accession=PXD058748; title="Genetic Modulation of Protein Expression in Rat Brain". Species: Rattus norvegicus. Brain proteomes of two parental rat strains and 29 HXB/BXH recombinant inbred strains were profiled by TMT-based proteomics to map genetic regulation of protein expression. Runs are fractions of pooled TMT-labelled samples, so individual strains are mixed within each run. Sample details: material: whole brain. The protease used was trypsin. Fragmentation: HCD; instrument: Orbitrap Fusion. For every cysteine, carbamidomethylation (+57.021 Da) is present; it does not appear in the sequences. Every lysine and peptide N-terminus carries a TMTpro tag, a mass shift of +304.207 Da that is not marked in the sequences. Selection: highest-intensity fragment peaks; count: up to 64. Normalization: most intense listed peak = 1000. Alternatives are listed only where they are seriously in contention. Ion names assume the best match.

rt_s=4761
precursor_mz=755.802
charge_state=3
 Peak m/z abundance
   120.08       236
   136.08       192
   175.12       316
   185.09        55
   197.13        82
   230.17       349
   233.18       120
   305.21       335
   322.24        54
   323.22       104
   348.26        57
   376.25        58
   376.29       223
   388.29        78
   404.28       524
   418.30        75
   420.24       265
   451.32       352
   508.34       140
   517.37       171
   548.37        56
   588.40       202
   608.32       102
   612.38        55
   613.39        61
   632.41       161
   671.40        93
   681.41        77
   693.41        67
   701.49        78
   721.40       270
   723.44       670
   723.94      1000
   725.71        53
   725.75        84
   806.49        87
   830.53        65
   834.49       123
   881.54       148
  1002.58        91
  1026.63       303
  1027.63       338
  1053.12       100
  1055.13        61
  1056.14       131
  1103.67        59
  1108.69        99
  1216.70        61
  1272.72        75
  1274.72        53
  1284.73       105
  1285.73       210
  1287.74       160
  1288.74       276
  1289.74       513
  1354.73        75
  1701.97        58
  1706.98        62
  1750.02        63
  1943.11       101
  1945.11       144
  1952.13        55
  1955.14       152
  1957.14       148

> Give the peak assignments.
y1 (451.32); y3 (671.40); y5 (881.54); y8++ (632.41); b1 (404.28); b2 (517.37); b3 (588.40); b4 (701.49); b5 (830.53); b7 (1002.58); y9-NH3++ (681.41); a1 (376.29); imm Y (136.08); intact tag (305.21)

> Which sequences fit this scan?
VIALEGDIIRPIGYK 98%